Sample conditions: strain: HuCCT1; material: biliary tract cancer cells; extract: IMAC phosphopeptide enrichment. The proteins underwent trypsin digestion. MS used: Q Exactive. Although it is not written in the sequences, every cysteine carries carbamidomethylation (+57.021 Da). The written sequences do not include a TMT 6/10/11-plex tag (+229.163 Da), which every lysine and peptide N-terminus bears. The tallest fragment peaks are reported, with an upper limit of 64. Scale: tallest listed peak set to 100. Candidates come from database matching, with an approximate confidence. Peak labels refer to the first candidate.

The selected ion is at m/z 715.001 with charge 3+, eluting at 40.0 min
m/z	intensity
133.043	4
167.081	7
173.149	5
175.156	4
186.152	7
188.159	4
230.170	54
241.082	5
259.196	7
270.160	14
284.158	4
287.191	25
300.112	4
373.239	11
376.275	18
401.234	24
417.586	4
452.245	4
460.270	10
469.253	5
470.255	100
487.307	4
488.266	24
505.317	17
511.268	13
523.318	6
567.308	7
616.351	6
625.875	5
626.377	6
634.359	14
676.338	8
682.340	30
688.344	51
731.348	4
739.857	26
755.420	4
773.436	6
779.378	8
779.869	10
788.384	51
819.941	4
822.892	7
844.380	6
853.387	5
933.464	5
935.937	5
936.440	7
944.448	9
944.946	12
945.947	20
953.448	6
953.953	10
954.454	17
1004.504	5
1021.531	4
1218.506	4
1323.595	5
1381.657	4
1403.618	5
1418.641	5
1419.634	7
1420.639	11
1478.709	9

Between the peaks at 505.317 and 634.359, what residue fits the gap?
The gap amounts to 129.042; the matching residue is glutamate (E) at residue mass 129.043.

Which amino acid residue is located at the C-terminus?
K, that is, lysine.

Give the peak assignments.
470.255 b3-H3PO4 | 230.170 intact tag | 788.384 y12(2+) | 682.340 p-H3PO4(3+) | 739.857 y11(2+) | 287.191 b1 | 401.234 b2 | 376.275 y1 | 505.317 y2 | 634.359 y3 | 511.268 y6(2+) | 373.239 a2 | 779.869 y12-NH3(2+) | 1478.709 y11 | 779.378 y12-H2O(2+) | 567.308 b4-H3PO4 | 259.196 a1 | 822.892 y13-H3PO4(2+) | 773.436 y4-NH3 | 616.351 y3-H2O | 1004.504 y6-NH3 | 933.464 y5-NH3 | 1381.657 y10 | 731.348 y11-NH3(2+) | 1021.531 y6 | 133.043 imm C(cam) | 487.307 y2-H2O

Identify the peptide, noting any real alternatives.
1. GNS(ph)PPSSGEACREEK | 99%

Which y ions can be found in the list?
y1, y2, y3, y6, y10, y11 and y12.

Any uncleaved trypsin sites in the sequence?
The enzyme failed to cut after R12, giving a count of 1.

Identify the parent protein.
N-alpha-acetyltransferase 10 (NAA10, P41227), residues 184 to 198.

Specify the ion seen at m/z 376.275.
That's y1 at m/z 376.275, in other words the last residue (K), charge 1+.